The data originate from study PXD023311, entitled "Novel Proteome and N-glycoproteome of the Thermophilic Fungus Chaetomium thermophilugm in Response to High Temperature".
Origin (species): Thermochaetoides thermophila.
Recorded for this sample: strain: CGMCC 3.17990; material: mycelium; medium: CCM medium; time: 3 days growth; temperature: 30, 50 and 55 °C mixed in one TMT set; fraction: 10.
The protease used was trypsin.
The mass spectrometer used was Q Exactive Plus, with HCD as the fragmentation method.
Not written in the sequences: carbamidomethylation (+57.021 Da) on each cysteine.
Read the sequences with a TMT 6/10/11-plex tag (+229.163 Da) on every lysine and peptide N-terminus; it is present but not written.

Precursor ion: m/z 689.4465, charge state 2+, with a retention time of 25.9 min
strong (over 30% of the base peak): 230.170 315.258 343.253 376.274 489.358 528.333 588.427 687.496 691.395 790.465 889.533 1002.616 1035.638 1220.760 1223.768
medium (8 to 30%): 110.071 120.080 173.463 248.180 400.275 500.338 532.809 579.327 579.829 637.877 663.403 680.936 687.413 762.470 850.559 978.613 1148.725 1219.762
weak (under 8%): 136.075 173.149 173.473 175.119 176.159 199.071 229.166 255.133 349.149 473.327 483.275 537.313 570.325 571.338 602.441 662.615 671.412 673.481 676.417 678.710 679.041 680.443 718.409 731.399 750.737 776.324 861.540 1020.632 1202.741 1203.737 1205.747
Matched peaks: immonium Y 136.075 | intact tag 230.170 | a1 315.258 | b1 343.253 | internal-GQY 349.149 | y1 376.274 | b2 400.275 | y2 489.358 | a3 500.338 | b3 528.333 | y3 588.427 | a4 663.403 | p-H2O++ 680.443 | p-NH3++ 680.936 | y4 687.496 | b4 691.395 | a5 762.470 | b5 790.465 | y5 850.559 | a6 861.540 | b6 889.533 | y6 978.613 | b7 1002.616 | y7 1035.638
Ranking: {"IGQYVVLK": 0.99}
Calculated mass: 1376.8797 Da
Mass error: -0.9 ppm
Cleavages seen: 7 of 7
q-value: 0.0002
Protein: Histidine--tRNA ligase, mitochondrial (CTHT_0057790, G0SCM8)
Location: 219-226
Protein's organism: Chaetomium thermophilum
Residues the ladder does not order: none